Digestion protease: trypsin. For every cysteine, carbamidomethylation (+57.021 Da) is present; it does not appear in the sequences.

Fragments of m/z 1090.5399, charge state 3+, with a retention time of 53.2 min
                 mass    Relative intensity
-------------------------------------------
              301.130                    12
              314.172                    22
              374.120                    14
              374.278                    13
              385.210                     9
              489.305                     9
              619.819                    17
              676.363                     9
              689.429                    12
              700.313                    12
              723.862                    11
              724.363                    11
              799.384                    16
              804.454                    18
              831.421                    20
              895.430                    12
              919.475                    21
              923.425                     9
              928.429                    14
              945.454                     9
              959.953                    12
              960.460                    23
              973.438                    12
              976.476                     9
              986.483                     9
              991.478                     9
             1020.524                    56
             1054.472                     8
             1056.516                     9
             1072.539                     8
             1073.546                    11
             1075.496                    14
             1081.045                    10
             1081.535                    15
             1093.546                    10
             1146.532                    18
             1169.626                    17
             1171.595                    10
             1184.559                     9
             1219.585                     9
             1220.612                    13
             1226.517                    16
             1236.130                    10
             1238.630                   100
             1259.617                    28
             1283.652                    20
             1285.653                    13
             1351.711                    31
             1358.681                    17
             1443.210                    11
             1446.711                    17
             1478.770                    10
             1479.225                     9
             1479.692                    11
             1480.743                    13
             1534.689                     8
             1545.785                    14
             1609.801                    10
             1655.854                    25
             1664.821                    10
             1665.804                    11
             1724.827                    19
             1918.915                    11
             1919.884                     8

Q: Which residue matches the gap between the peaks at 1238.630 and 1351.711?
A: It works out to 113.081, which fits leucine or isoleucine (L/I) (residue mass 113.084).

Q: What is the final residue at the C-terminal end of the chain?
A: That is lysine (K).

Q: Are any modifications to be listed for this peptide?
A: No, nothing to report.

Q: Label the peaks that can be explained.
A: 314.172 (b3) | 374.120 (DEE internal) | 374.278 (y3) | 385.210 (b4) | 489.305 (y4) | 619.819 (y11^2) | 676.363 (y12^2) | 700.313 (b7) | 723.862 (b13^2) | 724.363 (b13^2 M+1) | 799.384 (b8) | 804.454 (y7) | 895.430 (b16^2) | 919.475 (y8) | 928.429 (b9) | 959.953 (b17^2) | 960.460 (b17^2 M+1) | 1020.524 (y9) | 1056.516 (b10) | 1073.546 (y10-18) | 1171.595 (y20^2) | 1220.612 (y11-18) | 1238.630 (y11) | 1283.652 (b12) | 1285.653 (y22^2) | 1351.711 (y12) | 1443.210 (y25^2) | 1446.711 (b13) | 1545.785 (b14) | 1609.801 (y14) | 1724.827 (y15)

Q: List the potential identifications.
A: ALEAGEEVEKLNYVDEEIFATDDTVDKVK [firm, 99%]

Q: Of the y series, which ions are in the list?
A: y3, y4, y7, y8, y9, y11, y12, y14, y15, y20, y22 and y25.

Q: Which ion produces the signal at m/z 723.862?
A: m/z 723.862 = b13^2; the first 13 residues (ALEAGEEVEKLNY), charge 2+.

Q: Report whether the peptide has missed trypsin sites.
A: The peptide has 2, after K10 and K27.

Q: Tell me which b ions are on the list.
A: b3, b4, b7, b8, b9, b10, b12, b13, b14, b16 and b17.